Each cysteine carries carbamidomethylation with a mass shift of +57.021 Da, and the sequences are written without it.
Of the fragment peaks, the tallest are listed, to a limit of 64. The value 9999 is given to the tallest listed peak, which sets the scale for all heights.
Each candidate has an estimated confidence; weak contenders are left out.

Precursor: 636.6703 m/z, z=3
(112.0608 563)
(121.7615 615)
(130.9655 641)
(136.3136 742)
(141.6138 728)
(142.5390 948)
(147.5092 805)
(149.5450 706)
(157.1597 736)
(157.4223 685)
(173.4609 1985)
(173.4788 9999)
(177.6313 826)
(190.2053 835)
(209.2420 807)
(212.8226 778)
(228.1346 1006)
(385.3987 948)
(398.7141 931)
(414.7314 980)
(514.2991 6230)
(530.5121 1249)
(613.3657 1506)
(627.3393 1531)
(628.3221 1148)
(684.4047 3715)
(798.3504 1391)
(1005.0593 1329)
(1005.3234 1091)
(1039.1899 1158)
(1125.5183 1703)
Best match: VVEPVEEEVDVAVPEIR
Reliability: 90%
Cleavages seen: 5 of 16; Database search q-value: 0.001; Observed mass: 1906.989 Da; Order not shown by the fragments: V1-E6, E7-D10, P14-R17
Fragment assignments:
* 514.2991 = y4
* 613.3657 = y5
* 628.3221 = y11^2+
* 684.4047 = y6
* 1125.5183 = b10

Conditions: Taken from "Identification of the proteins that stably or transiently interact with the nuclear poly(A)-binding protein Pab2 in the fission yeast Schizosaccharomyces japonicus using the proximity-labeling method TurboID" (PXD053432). The sample under study is from Schizosaccharomyces japonicus. Recorded for this sample: material: vegetative cells; genotype: parental strain (untagged); treatment: no bait (parental control); extract: streptavidin enrichment of biotinylated proteins. Digested with trypsin. Acquired on Orbitrap Fusion with HCD.